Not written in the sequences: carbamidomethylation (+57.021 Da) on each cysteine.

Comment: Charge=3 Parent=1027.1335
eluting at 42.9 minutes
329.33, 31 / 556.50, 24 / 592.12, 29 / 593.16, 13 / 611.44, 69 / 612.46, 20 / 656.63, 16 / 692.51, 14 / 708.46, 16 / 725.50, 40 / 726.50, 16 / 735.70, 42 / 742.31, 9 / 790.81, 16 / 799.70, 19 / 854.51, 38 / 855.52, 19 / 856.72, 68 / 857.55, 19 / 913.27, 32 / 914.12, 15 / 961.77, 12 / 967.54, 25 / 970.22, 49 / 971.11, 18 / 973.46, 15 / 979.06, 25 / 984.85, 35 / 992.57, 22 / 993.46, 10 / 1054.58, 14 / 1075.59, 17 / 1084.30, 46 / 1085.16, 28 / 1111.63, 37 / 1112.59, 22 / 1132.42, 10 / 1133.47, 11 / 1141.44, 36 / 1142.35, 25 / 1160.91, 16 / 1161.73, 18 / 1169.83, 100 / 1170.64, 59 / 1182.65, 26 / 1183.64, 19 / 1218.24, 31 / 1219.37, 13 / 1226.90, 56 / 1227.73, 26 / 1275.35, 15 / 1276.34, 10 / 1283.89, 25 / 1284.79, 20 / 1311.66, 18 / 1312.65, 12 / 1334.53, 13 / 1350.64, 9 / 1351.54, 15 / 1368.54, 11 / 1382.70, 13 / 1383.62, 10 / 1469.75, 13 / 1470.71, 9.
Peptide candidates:
* AGGSNGSNNGNN[-17.0265]NNLNQSAEAGSIENPGKPGR | 20%
* AGGSNGSNNGNNN[-17.0265]NLNQSAEAGSIENPGKPGR | 20%
* AGGSNGSNNGNNNN[-17.0265]LNQSAEAGSIENPGKPGR | 20%
* AGGSNGSNNGN[-17.0265]NNNLNQSAEAGSIENPGKPGR | 10%
* none of these | 30%
Positional isomers that this scan does not fully resolve.
Precursor neutral mass: 3078.379 Da
Ion assignments, taking the likeliest candidate:
| m/z | ion |
|---|---|
| 329.33 | y(3) |
| 556.50 | y(11)^2 |
| 592.12 | y(12)^2 |
| 611.44 | y(6) |
| 612.46 | y(6) iso1 |
| 656.63 | y(13)^2 |
| 708.46 | y(7)-17 |
| 725.50 | y(7) |
| 726.50 | y(7) iso1 |
| 735.70 | y(15)^2 |
| 799.70 | y(16)^2 |
| 854.51 | y(8) |
| 855.52 | y(8) iso1 |
| 856.72 | y(17)^2 |
| 913.27 | y(18)^2 |
| 967.54 | y(9) |
| 970.22 | y(19)^2 |
| 984.85 | b(21)^2 or y(30)^3 |
| 1054.58 | y(10) |
| 1075.59 | y(21)^2 |
| 1111.63 | y(11) |
| 1112.59 | y(11) iso1 |
| 1141.44 | b(13) |
| 1142.35 | b(13) iso1 |
| 1182.65 | y(12) |
| 1183.64 | y(12) iso1 |
| 1218.24 | y(24)^2 |
| 1275.35 | y(25)^2 |
| 1283.89 | b(27)^2 |
| 1311.66 | y(13) |
| 1312.65 | y(13) iso1 |
| 1350.64 | b(15)-18 |
| 1351.54 | b(15)-17 |
| 1368.54 | b(15) |
| 1382.70 | y(14) |
| 1383.62 | y(14) iso1 |
| 1469.75 | y(15) |
| 1470.71 | y(15) iso1 |

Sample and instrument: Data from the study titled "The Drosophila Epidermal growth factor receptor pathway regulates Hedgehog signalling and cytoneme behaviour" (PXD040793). Sample: Drosophila melanogaster. Proteins were digested with trypsin. Mass spectrometer: LTQ Orbitrap Velos. Fragmentation method: CID. Expect fragment mass errors of up to 0.5 m/z.